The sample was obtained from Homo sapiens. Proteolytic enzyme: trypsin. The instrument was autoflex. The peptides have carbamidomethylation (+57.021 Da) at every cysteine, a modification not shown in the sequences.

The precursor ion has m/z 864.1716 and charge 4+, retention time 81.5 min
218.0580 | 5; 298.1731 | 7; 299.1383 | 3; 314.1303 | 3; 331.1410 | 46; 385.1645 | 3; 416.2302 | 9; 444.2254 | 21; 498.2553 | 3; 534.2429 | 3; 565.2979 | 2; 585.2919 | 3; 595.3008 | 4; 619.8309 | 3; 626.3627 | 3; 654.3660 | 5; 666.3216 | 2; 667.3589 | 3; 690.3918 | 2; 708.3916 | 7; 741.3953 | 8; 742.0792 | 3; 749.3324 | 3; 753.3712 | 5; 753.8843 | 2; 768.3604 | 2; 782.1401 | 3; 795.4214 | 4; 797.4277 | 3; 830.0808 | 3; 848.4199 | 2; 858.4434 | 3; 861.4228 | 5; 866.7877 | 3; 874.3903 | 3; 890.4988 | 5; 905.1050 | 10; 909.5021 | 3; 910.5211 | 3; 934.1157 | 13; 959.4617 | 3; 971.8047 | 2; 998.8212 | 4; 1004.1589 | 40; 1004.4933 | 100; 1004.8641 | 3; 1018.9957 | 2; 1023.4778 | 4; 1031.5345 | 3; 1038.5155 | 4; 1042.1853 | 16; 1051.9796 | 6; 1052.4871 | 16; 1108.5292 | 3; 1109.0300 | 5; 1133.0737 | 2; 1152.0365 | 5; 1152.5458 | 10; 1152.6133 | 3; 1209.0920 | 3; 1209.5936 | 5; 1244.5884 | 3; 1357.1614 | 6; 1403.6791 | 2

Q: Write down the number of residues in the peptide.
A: The peptide is 31 residues long.

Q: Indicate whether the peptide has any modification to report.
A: No, none to report.

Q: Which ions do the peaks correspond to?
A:
- b2+, 218.0580
- int. PIS, 298.1731
- b3+, 331.1410
- a4+, 416.2302
- b4+, 444.2254
- int. PEALS, 498.2553
- y4+, 534.2429
- b6+, 654.3660
- y11++, 666.3216
- b7+, 741.3953
- y20+++, 768.3604
- y7+, 861.4228
- y24+++, 905.1050
- y25+++, 934.1157
- y26+++, 971.8047
- y27+++, 1004.1589
- y27+++ isotope, 1004.4933
- y17++, 1023.4778
- y9+, 1031.5345
- b10+, 1038.5155
- y18++, 1051.9796
- y19++, 1108.5292
- y19++ isotope, 1109.0300
- y20++, 1152.0365
- y20++ isotope, 1152.5458
- y24++, 1357.1614

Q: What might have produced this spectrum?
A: CGLLPISPEALSLGEVAYHDYHGILVDEEEK
Confidence in the match: confident, 99%
Could also be: none